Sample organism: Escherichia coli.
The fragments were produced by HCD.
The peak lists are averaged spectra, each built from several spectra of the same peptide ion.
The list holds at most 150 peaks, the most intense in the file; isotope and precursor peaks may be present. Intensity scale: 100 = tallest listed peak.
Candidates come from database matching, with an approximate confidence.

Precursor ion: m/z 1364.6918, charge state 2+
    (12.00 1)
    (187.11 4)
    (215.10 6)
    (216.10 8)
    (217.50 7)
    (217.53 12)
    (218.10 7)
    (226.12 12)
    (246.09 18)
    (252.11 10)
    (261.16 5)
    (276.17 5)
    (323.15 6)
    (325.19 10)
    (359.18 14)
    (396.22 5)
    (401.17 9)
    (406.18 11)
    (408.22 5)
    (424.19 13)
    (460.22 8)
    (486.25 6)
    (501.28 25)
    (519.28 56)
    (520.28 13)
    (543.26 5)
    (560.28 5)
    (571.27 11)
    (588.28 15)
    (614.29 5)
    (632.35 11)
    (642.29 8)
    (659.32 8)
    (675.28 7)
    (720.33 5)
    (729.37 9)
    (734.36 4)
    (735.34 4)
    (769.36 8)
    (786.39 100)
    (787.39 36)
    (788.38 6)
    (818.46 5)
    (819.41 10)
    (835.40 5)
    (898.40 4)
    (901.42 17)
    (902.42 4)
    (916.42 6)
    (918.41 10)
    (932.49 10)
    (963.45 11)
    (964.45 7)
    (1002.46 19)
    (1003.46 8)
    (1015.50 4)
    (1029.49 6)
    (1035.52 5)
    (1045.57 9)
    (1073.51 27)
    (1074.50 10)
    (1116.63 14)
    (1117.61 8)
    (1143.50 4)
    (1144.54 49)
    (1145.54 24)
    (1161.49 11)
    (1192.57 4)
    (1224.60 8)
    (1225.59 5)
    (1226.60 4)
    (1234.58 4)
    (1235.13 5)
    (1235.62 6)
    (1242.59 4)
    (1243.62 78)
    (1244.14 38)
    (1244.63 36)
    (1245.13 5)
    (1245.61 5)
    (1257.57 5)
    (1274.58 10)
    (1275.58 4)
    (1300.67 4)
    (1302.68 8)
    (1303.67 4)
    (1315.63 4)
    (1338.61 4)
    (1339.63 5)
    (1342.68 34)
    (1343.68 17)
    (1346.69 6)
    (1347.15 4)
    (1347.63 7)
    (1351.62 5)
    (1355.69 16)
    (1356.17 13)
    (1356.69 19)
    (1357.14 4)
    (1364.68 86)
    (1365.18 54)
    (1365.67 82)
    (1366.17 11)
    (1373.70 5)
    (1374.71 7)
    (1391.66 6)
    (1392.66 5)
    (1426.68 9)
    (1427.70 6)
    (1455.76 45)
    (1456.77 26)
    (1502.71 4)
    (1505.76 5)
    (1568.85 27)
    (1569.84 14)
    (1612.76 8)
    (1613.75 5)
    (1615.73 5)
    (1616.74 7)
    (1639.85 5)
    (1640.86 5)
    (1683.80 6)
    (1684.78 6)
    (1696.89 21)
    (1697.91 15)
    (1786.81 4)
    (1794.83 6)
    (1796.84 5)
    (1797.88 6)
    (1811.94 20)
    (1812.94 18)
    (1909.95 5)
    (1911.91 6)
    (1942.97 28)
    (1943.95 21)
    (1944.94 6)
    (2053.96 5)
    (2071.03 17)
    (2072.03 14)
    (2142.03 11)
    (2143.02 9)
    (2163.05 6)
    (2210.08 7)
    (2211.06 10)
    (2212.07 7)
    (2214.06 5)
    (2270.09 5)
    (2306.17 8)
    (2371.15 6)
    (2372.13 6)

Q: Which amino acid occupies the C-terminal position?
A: Lysine, written K.

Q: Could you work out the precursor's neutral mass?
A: Neutral mass = 2 × (m/z − 1.00728) = 2727.369 Da.

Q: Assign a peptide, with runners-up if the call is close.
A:
1) HNATPAQVILAWAMGEGYSVIPSSTK (firm)

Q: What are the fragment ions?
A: y5 519.28, y6 632.35, y8 818.46, y12 1224.60, y14 1426.68, y15 1612.76, y16 1683.80, y17 1796.84, y18 1909.95, b2 252.11, b3 323.15, b4 424.19, b7 720.33, b8 819.41, b9 932.49, b10 1045.57, b11 1116.63, b12 1302.68, b13 1373.70, b21 2210.08, y5-H2O 501.28, y13-NH3 1338.61, y22-NH3++ 1144.54, b4-H2O 406.18, b13-NH3 1356.69, prec-NH3++ 1356.17, prec++ 1364.68, int. PAQV 396.22, y5 isotope 520.28, y12 isotope 1225.59, y12 2nd isotope 1226.60, b12 isotope 1303.67, y13-NH3 isotope 1339.63, prec++ isotope 1365.18, prec++ 2nd isotope 1365.67, prec++ 3rd isotope 1366.17, b13 isotope 1374.71, y14 isotope 1427.70, y15 isotope 1613.75, y16 isotope 1684.78, y17 isotope 1797.88, b21 isotope 2211.06, b21 2nd isotope 2212.07